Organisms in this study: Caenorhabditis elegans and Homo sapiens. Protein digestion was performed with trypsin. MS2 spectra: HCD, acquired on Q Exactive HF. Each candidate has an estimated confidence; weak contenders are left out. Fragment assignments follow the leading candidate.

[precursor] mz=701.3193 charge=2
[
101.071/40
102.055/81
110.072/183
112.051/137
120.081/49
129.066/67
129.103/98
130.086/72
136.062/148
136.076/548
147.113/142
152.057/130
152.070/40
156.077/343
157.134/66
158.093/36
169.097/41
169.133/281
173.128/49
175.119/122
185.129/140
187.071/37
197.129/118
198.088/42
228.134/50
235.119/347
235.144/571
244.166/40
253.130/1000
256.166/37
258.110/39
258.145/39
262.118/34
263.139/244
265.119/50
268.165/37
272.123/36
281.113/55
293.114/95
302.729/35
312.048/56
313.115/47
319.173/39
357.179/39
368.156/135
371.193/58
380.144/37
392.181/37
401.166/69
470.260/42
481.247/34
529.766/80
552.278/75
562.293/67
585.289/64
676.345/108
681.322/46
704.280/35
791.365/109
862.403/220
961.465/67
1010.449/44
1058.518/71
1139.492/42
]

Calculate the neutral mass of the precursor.
1400.624 Da, obtained as 2 × (m/z − 1.00728).

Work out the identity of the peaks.
y1 +H = 156.077, y2 +P = 253.130, y3 +D = 368.156, y4 +I = 481.247, y5 +A = 552.278, y6 +E = 681.322, y9 +SNQ = 1010.449, y10 +E = 1139.492, b2 +VY = 263.139, b3 +E = 392.181, y2-H2O = 235.119, y7-H2O = 791.365, b6-NH3 = 704.280, a2 = 235.144, int AI-CO = 157.134, int AI = 185.129, int QE = 258.110, int YE-CO = 265.119, int YE = 293.114, int YES = 380.144, Q immonium = 101.071, E immonium = 102.055, H immonium = 110.072, Y immonium = 136.076

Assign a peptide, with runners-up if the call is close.
VYESNQEAIDPH [almost certain]

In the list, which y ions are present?
y1, y2, y3, y4, y5, y6, y9 and y10.

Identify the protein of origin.
Reticulon-like protein (ret-1, G5EDI2, Caenorhabditis elegans), residues 3257 to 3268.

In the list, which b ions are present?
b2 and b3.